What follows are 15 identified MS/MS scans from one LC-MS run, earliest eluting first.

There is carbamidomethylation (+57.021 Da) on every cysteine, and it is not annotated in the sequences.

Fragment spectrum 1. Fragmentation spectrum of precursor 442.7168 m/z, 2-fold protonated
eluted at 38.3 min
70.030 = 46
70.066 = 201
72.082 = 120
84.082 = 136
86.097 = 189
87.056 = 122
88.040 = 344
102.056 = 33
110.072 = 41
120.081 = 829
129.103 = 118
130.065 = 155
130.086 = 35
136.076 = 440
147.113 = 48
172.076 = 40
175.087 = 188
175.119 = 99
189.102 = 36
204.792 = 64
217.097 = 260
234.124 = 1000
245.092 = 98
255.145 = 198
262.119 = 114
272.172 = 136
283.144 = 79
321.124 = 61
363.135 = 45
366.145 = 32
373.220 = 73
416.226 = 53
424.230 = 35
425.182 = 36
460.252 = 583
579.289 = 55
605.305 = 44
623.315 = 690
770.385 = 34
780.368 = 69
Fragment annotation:
  175.119 y1
  272.172 y2
  373.220 y3
  460.252 y4
  623.315 y5
  770.385 y6
  262.119 b2
  425.182 b3
  255.145 y2-NH3
  605.305 y5-H2O
  245.092 b2-NH3
  87.056 a1
  234.124 a2
  70.066 Imm-P
  120.081 Imm-F
  136.076 Imm-Y
Candidate peptides:
1. NFYSTPR [0.99]
Modified residues: none

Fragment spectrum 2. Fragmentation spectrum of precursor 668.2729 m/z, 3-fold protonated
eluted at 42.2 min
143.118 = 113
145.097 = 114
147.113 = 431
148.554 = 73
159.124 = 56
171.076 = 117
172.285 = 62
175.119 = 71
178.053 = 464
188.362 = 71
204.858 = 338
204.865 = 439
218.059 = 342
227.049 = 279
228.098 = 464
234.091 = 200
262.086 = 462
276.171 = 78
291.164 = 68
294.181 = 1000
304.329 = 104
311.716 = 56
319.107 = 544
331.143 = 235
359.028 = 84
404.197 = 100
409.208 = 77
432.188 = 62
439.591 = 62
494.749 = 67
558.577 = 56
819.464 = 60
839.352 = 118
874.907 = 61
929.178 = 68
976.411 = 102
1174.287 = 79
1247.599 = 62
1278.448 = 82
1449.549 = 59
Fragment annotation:
  147.113 y1
  294.181 y2
  409.208 y3
  839.352 y7
  976.411 y8
  262.086 b2
  319.107 b3
  432.188 b4
  276.171 y2-H2O
  234.091 a2
  404.197 a4
  218.059 CG internal
  331.143 CGL internal
Candidate peptides:
1. TCGLCGTYNHNSNDDFK [0.99]
Modified residues: only the fixed ones

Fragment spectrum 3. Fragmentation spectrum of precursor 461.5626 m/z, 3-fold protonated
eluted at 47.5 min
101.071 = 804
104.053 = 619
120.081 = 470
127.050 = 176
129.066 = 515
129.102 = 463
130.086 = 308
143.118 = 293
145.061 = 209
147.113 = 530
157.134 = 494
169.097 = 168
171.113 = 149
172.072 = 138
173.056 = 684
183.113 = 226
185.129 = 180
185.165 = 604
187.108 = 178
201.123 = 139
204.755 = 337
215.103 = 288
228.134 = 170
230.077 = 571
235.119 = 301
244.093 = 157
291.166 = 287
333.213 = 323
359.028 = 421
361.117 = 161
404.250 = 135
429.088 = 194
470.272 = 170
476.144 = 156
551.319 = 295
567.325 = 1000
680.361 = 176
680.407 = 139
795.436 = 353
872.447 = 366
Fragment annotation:
  147.113 y1
  333.213 y3
  470.272 y4
  567.325 y5
  680.407 y6
  795.436 y7
  129.066 b2
  228.134 b3
  129.102 y1-H2O
  130.086 y1-NH3
  101.071 a2
  230.077 DGG internal
  361.117 DGGM internal
  104.053 Imm-M
Candidate peptides:
1. GAVDGGMDIPHSVK [0.99]
Modified residues: none

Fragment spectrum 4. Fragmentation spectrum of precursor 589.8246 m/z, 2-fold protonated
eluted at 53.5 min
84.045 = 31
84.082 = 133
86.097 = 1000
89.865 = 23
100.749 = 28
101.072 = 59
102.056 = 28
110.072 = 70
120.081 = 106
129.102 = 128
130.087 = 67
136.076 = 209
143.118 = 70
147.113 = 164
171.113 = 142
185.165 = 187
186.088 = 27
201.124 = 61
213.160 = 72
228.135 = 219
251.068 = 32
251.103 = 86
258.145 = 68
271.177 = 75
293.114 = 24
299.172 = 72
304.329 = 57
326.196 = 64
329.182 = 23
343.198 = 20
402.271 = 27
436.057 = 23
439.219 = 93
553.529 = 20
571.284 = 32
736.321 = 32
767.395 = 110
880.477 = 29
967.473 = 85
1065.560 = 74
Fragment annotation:
  147.113 y1
  439.219 y3
  767.395 y6
  880.477 y7
  1065.560 y10
  171.113 b2
  228.135 b3
  299.172 b4
  129.102 y1-H2O
  130.087 y1-NH3
  258.145 y2-H2O
  143.118 a2
  271.177 a4
  186.088 GGA internal
  293.114 YE internal
  329.182 TQV internal
  343.198 LTQ internal
  84.045 Imm-E-H2O
  84.082 Imm-K-NH3
  86.097 Imm-L/I
  101.072 Imm-Q
  102.056 Imm-E
  136.076 Imm-Y
Candidate peptides:
1. LGGALTQVYEK [0.99]
Modified residues: none

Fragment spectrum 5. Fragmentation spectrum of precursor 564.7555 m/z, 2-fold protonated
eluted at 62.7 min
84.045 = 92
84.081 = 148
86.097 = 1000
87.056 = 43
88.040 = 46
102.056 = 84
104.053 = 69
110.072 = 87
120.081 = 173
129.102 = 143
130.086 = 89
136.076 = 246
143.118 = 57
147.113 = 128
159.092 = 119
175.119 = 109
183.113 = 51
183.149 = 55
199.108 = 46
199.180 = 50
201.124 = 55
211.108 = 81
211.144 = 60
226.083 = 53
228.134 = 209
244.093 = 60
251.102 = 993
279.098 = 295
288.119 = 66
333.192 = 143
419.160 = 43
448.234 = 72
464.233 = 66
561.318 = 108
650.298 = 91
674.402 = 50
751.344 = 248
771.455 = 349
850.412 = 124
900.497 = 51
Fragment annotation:
  147.113 y1
  333.192 y2
  464.233 y3
  650.298 y5
  751.344 y6
  850.412 y7
  279.098 b2
  129.102 y1-H2O
  130.086 y1-NH3
  88.040 a1
  251.102 a2
  183.113 VT-H2O internal
  201.124 VT internal
  288.119 TGE internal
  419.160 TGEM internal
  84.045 Imm-E-H2O
  84.081 Imm-K-NH3
  102.056 Imm-E
  104.053 Imm-M
  136.076 Imm-Y
  159.092 Imm-W
Candidate peptides:
1. DYVTGEMWK [0.99]
Modified residues: none
Apparently also in the isolation window: INEPILLCR, charge 2, m/z 564.32; its peaks: y1 175.119, b2 228.134, y3 448.234, y4 561.318, y5 674.402, y6 771.455, y7 900.497

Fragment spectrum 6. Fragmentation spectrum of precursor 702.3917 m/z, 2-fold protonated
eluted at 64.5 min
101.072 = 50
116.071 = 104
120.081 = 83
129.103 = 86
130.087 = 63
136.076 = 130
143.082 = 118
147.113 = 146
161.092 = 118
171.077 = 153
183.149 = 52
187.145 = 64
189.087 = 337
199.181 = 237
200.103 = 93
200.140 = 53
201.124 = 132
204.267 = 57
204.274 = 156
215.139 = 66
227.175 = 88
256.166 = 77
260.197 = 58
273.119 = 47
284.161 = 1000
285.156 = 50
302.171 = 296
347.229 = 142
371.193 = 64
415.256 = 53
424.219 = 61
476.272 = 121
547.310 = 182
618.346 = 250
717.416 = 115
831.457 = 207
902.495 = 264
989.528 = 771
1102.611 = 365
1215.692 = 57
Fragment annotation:
  147.113 y1
  260.197 y2
  347.229 y3
  476.272 y4
  547.310 y5
  618.346 y6
  717.416 y7
  831.457 y8
  902.495 y9
  989.528 y10
  1102.611 y11
  1215.692 y12
  189.087 b2
  302.171 b3
  415.256 b4
  129.103 y1-H2O
  130.087 y1-NH3
  171.077 b2-H2O
  284.161 b3-H2O
  161.092 a2
  143.082 AA internal
  187.145 TI-CO internal
  199.181 IL-CO internal
  201.124 LS internal
  215.139 TI internal
  227.175 IL internal
  273.119 SAN internal
  285.156 ANV internal
  371.193 VAAE internal
Candidate peptides:
1. STILSANVAAESLK [0.99]
Modified residues: none

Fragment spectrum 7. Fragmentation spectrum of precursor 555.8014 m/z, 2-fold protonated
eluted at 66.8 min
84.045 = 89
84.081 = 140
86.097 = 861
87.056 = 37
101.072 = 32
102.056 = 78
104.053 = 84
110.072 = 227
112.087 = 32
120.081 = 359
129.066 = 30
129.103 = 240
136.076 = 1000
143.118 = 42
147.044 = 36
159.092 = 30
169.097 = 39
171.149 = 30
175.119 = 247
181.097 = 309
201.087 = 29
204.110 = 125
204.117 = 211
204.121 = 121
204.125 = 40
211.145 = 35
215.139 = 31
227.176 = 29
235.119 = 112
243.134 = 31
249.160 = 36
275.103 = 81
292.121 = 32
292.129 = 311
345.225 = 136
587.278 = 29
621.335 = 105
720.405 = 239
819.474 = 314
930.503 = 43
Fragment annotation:
  175.119 y1
  345.225 y3
  621.335 y5
  720.405 y6
  819.474 y7
  292.129 b2
  930.503 y8-NH3
  275.103 b2-NH3
  84.045 Imm-E-H2O
  86.097 Imm-L/I
  101.072 Imm-Q
  102.056 Imm-E
  112.087 Imm-R-NH3
  120.081 Imm-F
  136.076 Imm-Y
Candidate peptides:
1. YQVVFEGIR [0.99]
Modified residues: none

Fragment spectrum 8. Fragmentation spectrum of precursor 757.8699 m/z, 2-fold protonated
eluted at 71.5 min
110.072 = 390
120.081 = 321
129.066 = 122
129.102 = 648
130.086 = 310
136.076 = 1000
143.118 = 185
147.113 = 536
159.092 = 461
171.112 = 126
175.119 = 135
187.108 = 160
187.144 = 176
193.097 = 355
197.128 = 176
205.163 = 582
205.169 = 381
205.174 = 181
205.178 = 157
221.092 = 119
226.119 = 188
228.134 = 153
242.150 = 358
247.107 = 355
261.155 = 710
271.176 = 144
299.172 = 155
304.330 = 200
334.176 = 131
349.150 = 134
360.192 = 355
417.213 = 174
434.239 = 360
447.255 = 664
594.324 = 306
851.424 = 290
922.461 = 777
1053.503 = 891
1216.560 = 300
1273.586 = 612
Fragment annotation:
  147.113 y1
  261.155 y2
  447.255 y4
  594.324 y5
  851.424 y7
  922.461 y8
  1053.503 y9
  1216.560 y10
  1273.586 y11
  129.066 b2
  242.150 b3
  299.172 b4
  129.102 y1-H2O
  130.086 y1-NH3
  417.213 y7-H2O²⁺
  271.176 a4
  143.118 GL-CO internal
  171.112 GL internal
  187.108 SV internal
  193.097 GY-CO internal
  221.092 GY internal
  228.134 GLG internal
  334.176 LGY internal
  120.081 Imm-F
  136.076 Imm-Y
Candidate peptides:
1. AGLGYMAEQFSVNK [0.99]
Modified residues: none

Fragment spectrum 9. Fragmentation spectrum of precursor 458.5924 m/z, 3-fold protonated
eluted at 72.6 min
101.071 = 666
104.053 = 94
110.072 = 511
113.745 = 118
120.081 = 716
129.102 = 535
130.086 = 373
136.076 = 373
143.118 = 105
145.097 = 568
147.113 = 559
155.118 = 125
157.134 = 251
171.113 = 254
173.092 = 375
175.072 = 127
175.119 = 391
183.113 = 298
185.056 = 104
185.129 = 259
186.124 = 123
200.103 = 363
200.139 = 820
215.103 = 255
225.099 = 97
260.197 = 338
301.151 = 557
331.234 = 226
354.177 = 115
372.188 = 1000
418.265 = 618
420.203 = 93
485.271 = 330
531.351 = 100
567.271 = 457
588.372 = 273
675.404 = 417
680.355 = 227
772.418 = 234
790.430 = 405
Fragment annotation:
  147.113 y1
  260.197 y2
  331.234 y3
  418.265 y4
  531.351 y5
  588.372 y6
  675.404 y7
  790.430 y8
  173.092 b2
  301.151 b3
  372.188 b4
  485.271 b5
  129.102 y1-H2O
  130.086 y1-NH3
  772.418 y8-H2O
  354.177 b4-H2O
  145.097 a2
  143.118 GL-CO internal
  157.134 AI-CO internal
  171.113 GL internal
  185.129 AI internal
  200.103 AQ internal
  215.103 VD internal
  101.071 Imm-Q
Candidate peptides:
1. TAQAIVDSGLSALK [0.99]
Modified residues: none

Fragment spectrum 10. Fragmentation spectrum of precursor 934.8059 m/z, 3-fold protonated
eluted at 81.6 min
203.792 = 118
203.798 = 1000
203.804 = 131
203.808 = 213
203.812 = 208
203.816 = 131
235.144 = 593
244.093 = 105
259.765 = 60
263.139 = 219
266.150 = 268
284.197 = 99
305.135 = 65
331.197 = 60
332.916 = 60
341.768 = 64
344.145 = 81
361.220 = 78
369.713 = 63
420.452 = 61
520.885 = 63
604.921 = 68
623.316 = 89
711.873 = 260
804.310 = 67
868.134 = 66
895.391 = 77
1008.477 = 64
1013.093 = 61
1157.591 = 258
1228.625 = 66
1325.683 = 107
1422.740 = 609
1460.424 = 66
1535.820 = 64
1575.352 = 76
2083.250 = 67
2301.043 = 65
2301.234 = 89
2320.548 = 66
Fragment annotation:
  361.220 y3
  623.316 y5
  1157.591 y10
  1228.625 y11
  1325.683 y12
  1422.740 y13
  711.873 y13²⁺
  1535.820 y14
  263.139 b2
  235.144 a2
  266.150 PPA internal
  284.197 GII internal
Candidate peptides:
1. YVENEDYAGIIIPPAPPKPDFDVSR [0.90]
Modified residues: none

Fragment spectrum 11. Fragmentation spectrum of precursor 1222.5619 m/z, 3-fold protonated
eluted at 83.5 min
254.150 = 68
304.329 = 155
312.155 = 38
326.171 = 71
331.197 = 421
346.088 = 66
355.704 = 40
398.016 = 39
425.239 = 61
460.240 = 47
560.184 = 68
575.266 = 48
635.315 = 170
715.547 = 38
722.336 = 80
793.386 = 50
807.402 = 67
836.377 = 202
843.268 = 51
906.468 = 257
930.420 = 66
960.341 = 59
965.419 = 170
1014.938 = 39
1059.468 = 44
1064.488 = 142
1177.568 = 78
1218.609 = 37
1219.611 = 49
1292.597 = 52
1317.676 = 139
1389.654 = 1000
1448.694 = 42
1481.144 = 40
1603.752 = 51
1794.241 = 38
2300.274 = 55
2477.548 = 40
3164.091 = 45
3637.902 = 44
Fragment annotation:
  331.197 y3
  460.240 y4
  575.266 y5
  722.336 y6
  836.377 y7
  965.419 y8
  1064.488 y9
  1177.568 y10
  1292.597 y11
  1389.654 y12
  1603.752 y14
  807.402 b8
  906.468 b9
  1218.609 b13
  1317.676 b14
  254.150 b3-H2O
  312.155 PDV internal
  326.171 PDL internal
  346.088 DDD internal
  425.239 VPDL internal
  635.315 PDVSHV internal
  1219.611 b13 13C
Candidate peptides:
1. ISAPDVSHVPSGAVGEDVDDDDVPDLVENFDEPSK [0.90]
Modified residues: none

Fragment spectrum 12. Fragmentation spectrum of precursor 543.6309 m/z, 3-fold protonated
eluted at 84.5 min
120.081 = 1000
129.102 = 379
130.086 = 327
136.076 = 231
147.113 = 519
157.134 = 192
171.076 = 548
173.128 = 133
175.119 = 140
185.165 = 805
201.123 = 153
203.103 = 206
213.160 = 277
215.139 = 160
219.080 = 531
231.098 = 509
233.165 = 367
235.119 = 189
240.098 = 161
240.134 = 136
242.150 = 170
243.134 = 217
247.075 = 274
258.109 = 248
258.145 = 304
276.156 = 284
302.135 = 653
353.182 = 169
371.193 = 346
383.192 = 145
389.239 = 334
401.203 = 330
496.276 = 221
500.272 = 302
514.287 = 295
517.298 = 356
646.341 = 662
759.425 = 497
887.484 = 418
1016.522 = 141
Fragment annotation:
  147.113 y1
  276.156 y2
  389.239 y3
  517.298 y4
  646.341 y5
  759.425 y6
  887.484 y8
  1016.522 y9
  213.160 b2
  514.287 b5
  129.102 y1-H2O
  130.086 y1-NH3
  258.145 y2-H2O
  500.272 y4-NH3
  496.276 b5-H2O
  185.165 a2
  173.128 VT-CO internal
  201.123 VT internal
  203.103 TE-CO internal
  215.139 LE-CO internal
  231.098 TE internal
  240.098 EQ-H2O internal
  242.150 QI internal
  243.134 LE internal
  258.109 EQ internal
  302.135 TEA internal
  353.182 LEQ-H2O internal
  371.193 LEQ internal
  401.203 VTEA internal
Candidate peptides:
1. IVTEAVEGALEQIEK [0.99]
Modified residues: none

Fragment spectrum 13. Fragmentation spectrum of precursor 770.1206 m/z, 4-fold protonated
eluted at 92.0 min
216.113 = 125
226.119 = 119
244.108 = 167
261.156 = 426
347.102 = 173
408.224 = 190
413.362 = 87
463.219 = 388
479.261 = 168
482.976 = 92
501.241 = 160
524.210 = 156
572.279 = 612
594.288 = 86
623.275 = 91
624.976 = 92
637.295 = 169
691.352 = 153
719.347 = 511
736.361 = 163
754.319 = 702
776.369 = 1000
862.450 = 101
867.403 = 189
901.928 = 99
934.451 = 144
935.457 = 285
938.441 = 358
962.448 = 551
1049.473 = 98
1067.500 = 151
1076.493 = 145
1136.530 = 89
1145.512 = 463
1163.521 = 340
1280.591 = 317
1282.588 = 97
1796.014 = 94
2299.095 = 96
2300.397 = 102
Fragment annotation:
  261.156 y2
  408.224 y3
  479.261 y4
  594.288 y5
  754.319 y6
  867.403 y7
  938.441 y8
  1280.591 y11
  501.241 b4
  572.279 b5
  719.347 b6
  776.369 b7
  962.448 b8
  1076.493 b9
  1163.521 b10
  1049.473 y9-NH3
  1145.512 b10-H2O
  691.352 a6
  934.451 a8
  216.113 GW-CO internal
  244.108 GW internal
  347.102 CDA internal
Candidate peptides:
1. NRTEAFGWNSIIVDGHDVQALCDAFNK [0.99]
Modified residues: only the fixed ones

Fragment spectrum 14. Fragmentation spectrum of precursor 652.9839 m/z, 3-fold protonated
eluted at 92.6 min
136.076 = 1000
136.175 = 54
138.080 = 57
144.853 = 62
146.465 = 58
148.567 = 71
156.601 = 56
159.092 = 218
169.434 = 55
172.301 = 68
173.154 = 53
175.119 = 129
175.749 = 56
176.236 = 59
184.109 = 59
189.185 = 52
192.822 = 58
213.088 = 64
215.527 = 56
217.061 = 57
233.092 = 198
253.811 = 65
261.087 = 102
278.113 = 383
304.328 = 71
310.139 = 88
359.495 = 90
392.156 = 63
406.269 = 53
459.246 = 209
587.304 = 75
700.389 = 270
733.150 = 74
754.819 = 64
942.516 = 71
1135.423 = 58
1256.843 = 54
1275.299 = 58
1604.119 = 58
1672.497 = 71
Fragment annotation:
  175.119 y1
  459.246 y3
  587.304 y4
  700.389 y5
  942.516 y7
  278.113 b2
  392.156 b3
  261.087 b2-NH3
  213.088 PD internal
  310.139 PPD internal
  136.076 Imm-Y
  159.092 Imm-W
Candidate peptides:
1. YNNPPDWQEILQHFR [0.99]
Modified residues: none

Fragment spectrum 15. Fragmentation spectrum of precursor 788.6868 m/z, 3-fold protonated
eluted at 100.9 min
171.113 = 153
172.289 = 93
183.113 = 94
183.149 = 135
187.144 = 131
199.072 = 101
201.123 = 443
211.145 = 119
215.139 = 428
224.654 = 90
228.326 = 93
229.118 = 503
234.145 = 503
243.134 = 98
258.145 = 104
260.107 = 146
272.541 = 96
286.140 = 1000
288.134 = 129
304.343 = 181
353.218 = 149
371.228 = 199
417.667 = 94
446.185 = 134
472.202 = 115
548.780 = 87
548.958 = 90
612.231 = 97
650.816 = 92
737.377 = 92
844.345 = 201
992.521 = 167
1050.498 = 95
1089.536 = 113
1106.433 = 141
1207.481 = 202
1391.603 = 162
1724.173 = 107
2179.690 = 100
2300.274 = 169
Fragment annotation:
  234.145 y2
  844.345 y7
  1106.433 y9
  1207.481 y10
  1391.603 y12
  229.118 b2
  286.140 b3
  446.185 y4-H2O
  201.123 a2
  258.145 a3
  171.113 GL internal
  187.144 LT-CO internal
  215.139 LT internal
  243.134 LE internal
  260.107 MQ internal
Candidate peptides:
1. LDGLEWMQALTDFHQDDDSK [0.90]
Modified residues: none

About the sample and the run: Proteins were digested with trypsin. MS instrument: Q Exactive.